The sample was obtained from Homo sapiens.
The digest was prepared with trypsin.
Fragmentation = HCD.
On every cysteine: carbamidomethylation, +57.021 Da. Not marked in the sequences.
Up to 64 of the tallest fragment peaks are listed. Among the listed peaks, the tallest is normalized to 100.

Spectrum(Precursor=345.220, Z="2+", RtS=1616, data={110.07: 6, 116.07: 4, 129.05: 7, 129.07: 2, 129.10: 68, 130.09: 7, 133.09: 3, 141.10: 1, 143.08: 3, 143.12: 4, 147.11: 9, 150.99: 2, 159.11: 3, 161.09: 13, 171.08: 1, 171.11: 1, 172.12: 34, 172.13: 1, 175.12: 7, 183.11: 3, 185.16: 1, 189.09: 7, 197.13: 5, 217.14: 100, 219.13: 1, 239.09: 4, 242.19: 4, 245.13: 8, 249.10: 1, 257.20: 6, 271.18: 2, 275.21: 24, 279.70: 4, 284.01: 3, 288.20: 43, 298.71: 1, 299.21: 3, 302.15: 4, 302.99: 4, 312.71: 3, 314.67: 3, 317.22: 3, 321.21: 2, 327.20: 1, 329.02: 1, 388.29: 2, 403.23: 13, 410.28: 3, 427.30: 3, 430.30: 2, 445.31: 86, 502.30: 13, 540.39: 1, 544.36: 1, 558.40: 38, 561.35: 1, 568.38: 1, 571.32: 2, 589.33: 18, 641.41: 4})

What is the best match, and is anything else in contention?
MIGIKK [highly likely]

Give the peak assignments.
mz,ion
147.11,y_1 +K
275.21,y_2 +K
388.29,y_3 +I
445.31,y_4 +G
558.40,y_5 +I
279.70,y_5++
245.13,b_2 +MI
302.15,b_3 +G
129.10,y_1-H2O
130.09,y_1-NH3
257.20,y_2-H2O
427.30,y_4-H2O
217.14,a_2
143.12,int(IG-CO)
171.11,int(IG)
242.19,int(IK)
299.21,int(GIK)

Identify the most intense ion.
At m/z 217.14 the ion is a_2, which denotes the first 2 residues (MI), charge 1+, minus CO.

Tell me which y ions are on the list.
y1, y2, y3, y4 and y5.